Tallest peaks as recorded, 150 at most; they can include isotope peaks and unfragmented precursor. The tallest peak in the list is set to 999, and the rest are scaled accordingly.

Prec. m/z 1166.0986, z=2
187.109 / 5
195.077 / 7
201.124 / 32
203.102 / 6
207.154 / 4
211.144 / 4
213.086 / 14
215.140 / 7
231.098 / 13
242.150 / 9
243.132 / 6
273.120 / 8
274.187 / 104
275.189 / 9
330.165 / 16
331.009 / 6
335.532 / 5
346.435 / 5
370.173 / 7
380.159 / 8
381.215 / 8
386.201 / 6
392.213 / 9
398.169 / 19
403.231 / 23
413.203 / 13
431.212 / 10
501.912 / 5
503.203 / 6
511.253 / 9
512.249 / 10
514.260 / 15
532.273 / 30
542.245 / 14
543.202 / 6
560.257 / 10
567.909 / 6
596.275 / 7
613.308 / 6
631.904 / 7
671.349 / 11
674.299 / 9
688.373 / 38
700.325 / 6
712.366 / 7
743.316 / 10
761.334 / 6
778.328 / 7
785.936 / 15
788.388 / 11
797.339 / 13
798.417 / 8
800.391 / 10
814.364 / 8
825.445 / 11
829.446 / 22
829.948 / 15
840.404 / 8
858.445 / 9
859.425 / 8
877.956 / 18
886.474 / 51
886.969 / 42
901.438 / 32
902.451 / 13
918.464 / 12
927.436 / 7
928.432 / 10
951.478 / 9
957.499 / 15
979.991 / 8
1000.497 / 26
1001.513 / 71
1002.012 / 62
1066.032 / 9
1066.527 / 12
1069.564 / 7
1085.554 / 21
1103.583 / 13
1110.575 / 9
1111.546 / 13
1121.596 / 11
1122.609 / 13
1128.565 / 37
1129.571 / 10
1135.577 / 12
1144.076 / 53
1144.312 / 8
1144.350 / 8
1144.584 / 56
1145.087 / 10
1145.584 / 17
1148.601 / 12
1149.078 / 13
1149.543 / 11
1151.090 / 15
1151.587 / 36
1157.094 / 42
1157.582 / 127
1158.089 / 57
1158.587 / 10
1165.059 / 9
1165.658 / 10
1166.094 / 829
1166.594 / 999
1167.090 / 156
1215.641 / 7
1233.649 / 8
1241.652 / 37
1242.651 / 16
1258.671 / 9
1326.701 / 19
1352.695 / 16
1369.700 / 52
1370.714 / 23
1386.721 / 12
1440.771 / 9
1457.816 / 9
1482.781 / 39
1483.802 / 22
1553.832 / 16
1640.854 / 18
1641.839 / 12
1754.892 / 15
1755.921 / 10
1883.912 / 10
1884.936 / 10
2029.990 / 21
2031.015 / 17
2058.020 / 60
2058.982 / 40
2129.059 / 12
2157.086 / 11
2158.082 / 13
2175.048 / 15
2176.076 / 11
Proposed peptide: SLETENSALQLQVTEREEVR (firm, 99%)
Formula: C96H163N29O38; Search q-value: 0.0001; Protein match: Lamin-B1 (LMNB1, P20700); Species: Homo sapiens; Precursor neutral mass: 2330.183 Da; Residues whose order the peaks leave open: S1-L2, A8-L9, L11-V13, T14-E15
Peaks accounted for:
m/z 274.187: y(2)
m/z 403.231: y(3)
m/z 532.273: y(4)
m/z 688.373: y(5)
m/z 918.464: y(7)
m/z 1258.671: y(10)
m/z 1386.721: y(11)
m/z 785.936: y(13)(2+)
m/z 829.446: y(14)(2+)
m/z 886.474: y(15)(2+)
m/z 1001.513: y(17)(2+)
m/z 1066.032: y(18)(2+)
m/z 201.124: b(2)
m/z 330.165: b(3)
m/z 431.212: b(4)
m/z 560.257: b(5)
m/z 674.299: b(6)
m/z 761.334: b(7)
m/z 2058.020: b(18)
m/z 2157.086: b(19)
m/z 386.201: y(3)-NH3
m/z 514.260: y(4)-H2O
m/z 671.349: y(5)-NH3
m/z 800.391: y(6)-NH3
m/z 901.438: y(7)-NH3
m/z 1000.497: y(8)-NH3
m/z 1128.565: y(9)-NH3
m/z 1241.652: y(10)-NH3
m/z 1369.700: y(11)-NH3
m/z 1482.781: y(12)-NH3
m/z 1553.832: y(13)-NH3
m/z 1640.854: y(14)-NH3
m/z 1754.892: y(15)-NH3
m/z 877.956: y(15)-NH3(2+)
m/z 413.203: b(4)-H2O
m/z 542.245: b(5)-H2O
m/z 743.316: b(7)-H2O
m/z 814.364: b(8)-H2O
m/z 927.436: b(9)-H2O
m/z 928.432: b(9)-NH3
m/z 2129.059: a(19)
m/z 1157.094: prec-H2O(2+)
m/z 1157.582: prec-NH3(2+)
m/z 1166.094: prec(2+)
m/z 203.102: internal ET-CO
m/z 213.086: internal ET-H2O
m/z 215.140: internal LE-CO
m/z 231.098: internal ET
m/z 242.150: internal LQ
m/z 243.132: internal LE
m/z 273.120: internal NSA
m/z 275.189: y(2) M+1
m/z 829.948: y(14)(2+) M+1
m/z 886.969: y(15)(2+) M+1
m/z 1002.012: y(17)(2+) M+1
m/z 1066.527: y(18)(2+) M+1
m/z 1129.571: y(9)-NH3 M+1
m/z 1158.089: prec-NH3(2+) M+1
m/z 1158.587: prec-NH3(2+) M+2
m/z 1166.594: prec(2+) M+1
m/z 1167.090: prec(2+) M+2
m/z 1242.651: y(10)-NH3 M+1
m/z 1370.714: y(11)-NH3 M+1
m/z 2158.082: b(19) M+1

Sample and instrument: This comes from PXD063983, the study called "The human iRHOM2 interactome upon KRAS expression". This sample is of Homo sapiens origin. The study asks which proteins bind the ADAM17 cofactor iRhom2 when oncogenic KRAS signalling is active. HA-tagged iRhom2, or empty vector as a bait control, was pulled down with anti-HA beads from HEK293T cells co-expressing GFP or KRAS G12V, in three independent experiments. Recorded for this sample: material: cells (anti-HA immunoprecipitate); genotype: HA-iRhom2 wild type; treatment: GFP control; medium: DMEM high glucose with 10% FBS; extract: anti-HA pull-down, on-bead tryptic digest. Peptides were generated by digestion with trypsin. The instrument in this experiment was Q Exactive; ions were fragmented by HCD.